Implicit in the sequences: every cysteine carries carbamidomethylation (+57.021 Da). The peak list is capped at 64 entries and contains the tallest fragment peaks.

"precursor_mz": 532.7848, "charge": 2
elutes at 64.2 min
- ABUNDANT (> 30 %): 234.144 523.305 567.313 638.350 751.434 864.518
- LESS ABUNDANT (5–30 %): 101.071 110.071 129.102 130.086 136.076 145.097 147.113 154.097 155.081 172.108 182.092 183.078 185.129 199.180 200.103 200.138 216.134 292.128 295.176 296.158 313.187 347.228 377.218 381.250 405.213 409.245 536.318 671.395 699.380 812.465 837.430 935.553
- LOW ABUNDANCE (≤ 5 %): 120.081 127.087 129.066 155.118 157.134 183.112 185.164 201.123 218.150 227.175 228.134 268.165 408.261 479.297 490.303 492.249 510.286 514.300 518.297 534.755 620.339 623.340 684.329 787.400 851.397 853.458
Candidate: NLDVLAYEK
Reliability: 90%
Chemical formula: C48H77N11O16
Error: +0.1 ppm
Share of listed intensity explained: 12%
Backbone bonds with an ion: 3 of 8
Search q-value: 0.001
Fragment matches: y1-H2O (129.102), y1-NH3 (130.086), immonium Y (136.076), y1 (147.113), a2 (200.138), b2 (228.134), y4-H2O (492.249), y5 (623.340), y7 (837.430)
Likely co-fragmented peptide: QALIAGYLSK [z=2] - b2 (200.103), y2 (234.144), b3 (313.187), y3 (347.228), y5 (567.313), y6 (638.350), y7 (751.434), y8 (864.518), y9 (935.553)

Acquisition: The peptides come from proteins digested with trypsin. Precursors were fragmented using HCD; instrument: Orbitrap Exploris 480.